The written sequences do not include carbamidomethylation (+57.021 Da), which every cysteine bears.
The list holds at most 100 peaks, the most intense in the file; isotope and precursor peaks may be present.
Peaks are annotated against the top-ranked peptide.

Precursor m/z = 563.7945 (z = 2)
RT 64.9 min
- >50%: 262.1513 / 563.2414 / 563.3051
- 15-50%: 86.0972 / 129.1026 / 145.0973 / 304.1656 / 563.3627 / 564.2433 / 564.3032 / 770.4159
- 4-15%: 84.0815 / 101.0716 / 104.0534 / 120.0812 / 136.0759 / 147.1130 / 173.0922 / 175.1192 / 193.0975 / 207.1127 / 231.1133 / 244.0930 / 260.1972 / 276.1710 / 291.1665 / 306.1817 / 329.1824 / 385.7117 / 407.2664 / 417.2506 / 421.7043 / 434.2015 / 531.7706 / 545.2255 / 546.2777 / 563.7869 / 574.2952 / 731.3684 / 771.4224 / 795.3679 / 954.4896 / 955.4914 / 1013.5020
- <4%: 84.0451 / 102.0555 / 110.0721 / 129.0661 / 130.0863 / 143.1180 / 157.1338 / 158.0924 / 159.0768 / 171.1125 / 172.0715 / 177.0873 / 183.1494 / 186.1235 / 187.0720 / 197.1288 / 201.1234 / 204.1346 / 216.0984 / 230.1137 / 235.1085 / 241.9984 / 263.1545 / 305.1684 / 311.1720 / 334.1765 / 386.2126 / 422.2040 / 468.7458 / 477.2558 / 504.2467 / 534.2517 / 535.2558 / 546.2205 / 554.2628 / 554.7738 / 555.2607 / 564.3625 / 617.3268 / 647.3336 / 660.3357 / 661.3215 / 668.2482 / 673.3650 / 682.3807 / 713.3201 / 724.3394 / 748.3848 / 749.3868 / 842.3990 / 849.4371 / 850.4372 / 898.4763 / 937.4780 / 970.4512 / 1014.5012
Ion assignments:
175.1192: y1+
574.2952: y5+
673.3650: y6+
770.4159: y7+
385.7117: y7++
898.4763: y9+
1013.5020: y10+
158.0924: y1-NH3+
201.1234: a2+
84.0451: imm(E-H2O)
86.0972: imm(L/I)
101.0716: imm(Q)
102.0555: imm(E)
386.2126: y7++ 13C
771.4224: y7+ 13C
1014.5012: y10+ 13C
Rank 1: IN[Deamidated]GAPVAEAQR - confident, 99%
Chemical formula: C47H79N15O17 | Monoisotopic mass: 1125.5778 Da | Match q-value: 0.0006 | Order not fixed by the main ion series: G3-A4, A7-Q10

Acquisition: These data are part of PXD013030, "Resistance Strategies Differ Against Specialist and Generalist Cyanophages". Recorded for this sample: organism: Synechococcus; treatment: cyanophage infection. The peptides come from proteins digested with trypsin. Which instrument and fragmentation? Q Exactive and HCD.